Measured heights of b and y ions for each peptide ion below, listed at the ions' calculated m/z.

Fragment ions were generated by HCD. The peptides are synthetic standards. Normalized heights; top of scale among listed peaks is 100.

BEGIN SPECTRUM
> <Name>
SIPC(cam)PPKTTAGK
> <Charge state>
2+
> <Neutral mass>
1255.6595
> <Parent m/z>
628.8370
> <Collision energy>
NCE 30
# mass/charge	abundance (%)	ion
147.113	2	y1+
201.123	7	b2+
204.134	2	y2+
400.237	9	y8++
480.253	7	y9++
528.779	100	y10++
702.414	4	y7+
799.467	74	y8+
959.498	4	y9+
1056.551	23	y10+
END SPECTRUM

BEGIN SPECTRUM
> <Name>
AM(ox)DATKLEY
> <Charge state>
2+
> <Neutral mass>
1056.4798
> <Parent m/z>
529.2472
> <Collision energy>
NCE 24
# mass/charge	abundance (%)	ion
182.081	60	y1+
219.080	37	b2+
311.124	7	y2+
334.107	19	b3+
374.189	2	b7++
405.144	11	b4+
424.208	4	y3+
438.710	38	b8++
493.729	26	y8++
506.192	6	b5+
552.303	8	y4+
634.286	7	b6+
653.350	21	y5+
724.388	17	y6+
747.371	22	b7+
839.415	100	y7+
876.413	68	b8+
986.450	2	y8+
END SPECTRUM

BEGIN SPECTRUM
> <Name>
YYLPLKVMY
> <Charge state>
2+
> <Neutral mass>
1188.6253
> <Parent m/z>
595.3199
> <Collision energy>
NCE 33
# mass/charge	abundance (%)	ion
182.081	19	y1+
313.122	7	y2+
327.134	100	b2+
375.715	23	y6++
432.257	3	y7++
440.218	5	b3+
537.271	1	b4+
540.285	20	y4+
650.355	1	b5+
653.369	9	y5+
750.422	69	y6+
863.506	26	y7+
877.518	11	b7+
1008.559	2	b8+
1026.569	2	y8+
END SPECTRUM

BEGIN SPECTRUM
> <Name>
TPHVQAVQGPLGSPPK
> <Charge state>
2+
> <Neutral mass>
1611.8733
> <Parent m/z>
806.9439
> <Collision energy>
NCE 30
# mass/charge	abundance (%)	ion
147.113	1	y1+
199.108	2	b2+
244.166	4	y2+
336.167	10	b3+
341.218	44	y3+
428.250	4	y4+
435.235	7	b4+
485.272	4	y5+
563.294	4	b5+
634.331	4	b6+
695.409	3	y7+
707.894	100	y14++
733.399	5	b7+
752.430	11	y8+
756.420	7	y15++
861.458	5	b8+
880.489	7	y9+
918.479	2	b9+
979.557	7	y10+
1050.594	11	y11+
1128.616	1	b11+
1178.653	21	y12+
1185.637	1	b12+
1272.670	7	b13+
1277.721	9	y13+
1414.780	2	y14+
END SPECTRUM

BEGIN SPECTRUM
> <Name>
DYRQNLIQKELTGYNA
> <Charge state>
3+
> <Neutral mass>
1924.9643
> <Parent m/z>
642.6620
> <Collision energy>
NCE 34
# mass/charge	abundance (%)	ion
204.098	88	y2+
279.098	9	b2+
339.154	20	b5++
367.161	3	y3+
395.696	33	b6++
435.199	18	b3+
452.238	5	b7++
516.267	3	b8++
525.230	2	y5+
563.257	14	b4+
644.836	37	b10++
677.300	80	b5+
701.378	18	b11++
746.394	4	y13++
751.902	6	b12++
780.412	20	b13++
790.384	100	b6+
861.944	7	b14++
895.452	4	y8+
903.468	82	b7+
918.966	5	b15++
1023.511	5	y9+
1031.527	68	b8+
1159.622	6	b9+
END SPECTRUM

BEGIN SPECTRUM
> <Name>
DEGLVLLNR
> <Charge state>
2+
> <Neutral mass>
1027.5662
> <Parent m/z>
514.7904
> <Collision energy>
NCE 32
# mass/charge	abundance (%)	ion
175.119	8	y1+
245.077	46	b2+
289.162	10	y2+
302.098	85	b3+
402.246	26	y3+
415.182	18	b4+
514.251	3	b5+
515.330	86	y4+
614.398	100	y5+
727.482	13	y6+
784.504	65	y7+
END SPECTRUM

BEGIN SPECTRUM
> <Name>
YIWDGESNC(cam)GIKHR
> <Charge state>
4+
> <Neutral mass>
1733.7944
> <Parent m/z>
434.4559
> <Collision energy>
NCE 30
# mass/charge	abundance (%)	ion
175.119	26	y1+
185.124	1	y4+++
277.155	20	b2+
305.693	5	y5++
312.178	30	y2+
385.708	31	y6++
440.273	25	y3+
442.730	25	y7++
486.246	100	y8++
550.767	9	y9++
553.357	4	y4+
578.261	7	b4+
579.278	9	y10++
610.378	25	y5+
635.282	7	b5+
636.791	3	y11++
712.319	2	b12++
770.409	15	y6+
END SPECTRUM

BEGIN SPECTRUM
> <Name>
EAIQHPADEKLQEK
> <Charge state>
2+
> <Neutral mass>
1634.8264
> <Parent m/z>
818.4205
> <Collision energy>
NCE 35
# mass/charge	abundance (%)	ion
147.113	5	y1+
201.087	37	b2+
276.155	11	y2+
314.171	16	b3+
404.214	10	y3+
442.230	10	b4+
517.298	22	y4+
529.280	9	y9++
579.289	28	b5+
597.809	9	y10++
645.393	11	y5+
680.846	1	b12++
718.381	4	y12++
745.368	4	b13++
747.378	1	b7+
753.899	3	y13++
774.436	15	y6+
862.405	7	b8+
889.463	7	y7+
960.500	10	y8+
991.448	7	b9+
1057.552	100	y9+
1119.543	6	b10+
1194.611	16	y10+
1232.627	1	b11+
1360.686	1	b12+
END SPECTRUM

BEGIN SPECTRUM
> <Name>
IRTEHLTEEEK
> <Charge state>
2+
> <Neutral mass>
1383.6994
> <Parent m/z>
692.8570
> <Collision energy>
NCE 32
# mass/charge	abundance (%)	ion
147.113	48	y1+
270.192	15	b2+
276.155	66	y2+
375.716	15	b6++
405.198	33	y3+
426.240	30	b7++
490.762	38	b8++
500.283	38	b4+
534.241	40	y4+
555.283	100	b9++
619.804	47	b10++
635.288	53	y5+
637.342	50	b5+
750.426	67	b6+
851.473	29	b7+
980.516	60	b8+
1109.559	80	b9+
1115.521	22	y9+
1238.601	53	b10+
END SPECTRUM

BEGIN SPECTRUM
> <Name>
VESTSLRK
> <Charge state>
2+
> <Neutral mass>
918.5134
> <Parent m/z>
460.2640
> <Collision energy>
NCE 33
# mass/charge	abundance (%)	ion
147.113	8	y1+
229.118	28	b2+
302.692	2	y5++
303.214	2	y2+
316.150	2	b3+
346.208	7	y6++
410.730	6	y7++
416.298	3	y3+
503.330	15	y4+
604.378	16	y5+
691.410	100	y6+
773.415	1	b7+
820.452	38	y7+
END SPECTRUM

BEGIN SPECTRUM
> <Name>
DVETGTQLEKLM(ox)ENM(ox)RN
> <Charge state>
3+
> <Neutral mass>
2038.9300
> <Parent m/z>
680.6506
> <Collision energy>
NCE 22
# mass/charge	abundance (%)	ion
133.061	2	y1+
215.103	45	b2+
344.145	23	b3+
413.663	2	y6++
445.193	13	b4+
470.205	2	y7++
502.214	1	b5+
534.252	8	y8++
550.240	2	y4+
598.774	13	y9++
655.316	20	y10++
679.283	5	y5+
681.334	58	b12++
719.345	15	y11++
731.321	2	b7+
769.869	18	y12++
798.379	66	y13++
826.318	1	y6+
844.405	2	b8+
848.903	80	y14++
913.425	100	y15++
939.402	1	y7+
END SPECTRUM

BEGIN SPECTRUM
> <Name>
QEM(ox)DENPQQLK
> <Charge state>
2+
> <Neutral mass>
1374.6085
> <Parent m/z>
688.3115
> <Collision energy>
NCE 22
# mass/charge	abundance (%)	ion
147.113	20	y1+
258.108	14	b2+
260.197	29	y2+
388.255	16	y3+
405.144	5	b3+
516.314	5	y4+
520.171	3	b4+
559.761	12	y9++
613.367	100	y5+
624.282	5	y10++
649.213	6	b5+
727.410	43	y6+
763.256	9	b6+
856.452	10	y7+
860.309	1	b7+
971.479	14	y8+
988.368	3	b8+
1116.426	4	b9+
1118.515	15	y9+
1229.510	4	b10+
END SPECTRUM

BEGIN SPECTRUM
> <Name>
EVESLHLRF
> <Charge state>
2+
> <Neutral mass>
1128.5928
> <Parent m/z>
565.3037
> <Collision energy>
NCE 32
# mass/charge	abundance (%)	ion
166.086	13	y1+
229.118	25	b2+
286.669	17	y4++
322.187	23	y2+
343.211	6	y5++
386.727	10	y6++
435.271	36	y3+
451.248	20	y7++
482.764	23	b8++
500.782	13	y8++
572.330	79	y4+
685.414	25	y5+
772.446	70	y6+
901.489	100	y7+
END SPECTRUM